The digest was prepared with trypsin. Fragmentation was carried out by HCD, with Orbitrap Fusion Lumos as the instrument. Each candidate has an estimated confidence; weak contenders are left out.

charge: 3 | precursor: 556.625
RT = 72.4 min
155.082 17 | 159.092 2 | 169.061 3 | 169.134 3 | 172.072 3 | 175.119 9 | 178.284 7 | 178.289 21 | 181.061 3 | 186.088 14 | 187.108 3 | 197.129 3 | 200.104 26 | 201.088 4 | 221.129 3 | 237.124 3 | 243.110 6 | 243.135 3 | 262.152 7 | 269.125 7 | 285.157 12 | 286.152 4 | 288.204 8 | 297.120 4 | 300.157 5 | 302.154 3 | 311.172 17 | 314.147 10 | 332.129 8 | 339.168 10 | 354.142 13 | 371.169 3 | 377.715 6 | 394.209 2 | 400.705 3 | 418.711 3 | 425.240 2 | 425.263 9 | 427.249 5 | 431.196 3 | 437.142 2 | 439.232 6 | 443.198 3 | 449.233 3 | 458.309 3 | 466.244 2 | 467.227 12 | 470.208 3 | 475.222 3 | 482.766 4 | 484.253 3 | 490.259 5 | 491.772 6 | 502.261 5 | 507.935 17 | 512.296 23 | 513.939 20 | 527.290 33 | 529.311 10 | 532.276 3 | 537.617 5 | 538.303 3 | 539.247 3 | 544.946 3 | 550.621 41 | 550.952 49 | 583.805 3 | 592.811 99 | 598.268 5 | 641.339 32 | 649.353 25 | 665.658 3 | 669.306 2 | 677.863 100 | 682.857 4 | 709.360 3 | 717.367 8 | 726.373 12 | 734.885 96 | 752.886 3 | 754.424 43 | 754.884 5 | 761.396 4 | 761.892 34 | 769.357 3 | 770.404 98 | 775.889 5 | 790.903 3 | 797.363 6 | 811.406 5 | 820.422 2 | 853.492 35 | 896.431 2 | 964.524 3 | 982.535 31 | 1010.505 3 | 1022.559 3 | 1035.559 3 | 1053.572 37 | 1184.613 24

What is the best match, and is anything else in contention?
GAANGLMAEVLESHIR
Certainty: confident, 99%

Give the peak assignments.
int. NG 172.072, y1 175.119, int. AN 186.088, b3 200.104, int. AE 201.088, int. ANG 243.110, int. LE 243.135, int. NGL 285.157, a4 286.152, y2 288.204, b4-NH3 297.120, int. AEV 300.157, int. GLM 302.154, b4 314.147, int. MAE 332.129, b5-NH3 354.142, b5 371.169, y6 2+ 377.715, y3 425.263, y7 2+ 427.249, int. MAEV 431.196, b6-H2O 466.244, b6-NH3 467.227, y8-H2O 2+ 482.766, b6 484.253, y13 3+ 490.259, y8 2+ 491.772, y4 512.296, y14 3+ 513.939, y9 2+ 527.290, y15 3+ 537.617, precursor-H2O 3+ 550.621, precursor-NH3 3+ 550.952, y10-H2O 2+ 583.805, y10 2+ 592.811, b7-NH3 598.268, y5 641.339, y11 2+ 649.353, b8-NH3 669.306, y12 2+ 677.863, y13-NH3 2+ 726.373, y13 2+ 734.885, y6 754.424, y14-H2O 2+ 761.396, y14-NH3 2+ 761.892, y14 2+ 770.404, b9-H2O 797.363, y7 853.492, b10-H2O 896.431, y8-H2O 964.524, y8 982.535, b11-NH3 1010.505, y9-H2O 1035.559, y9 1053.572, y10 1184.613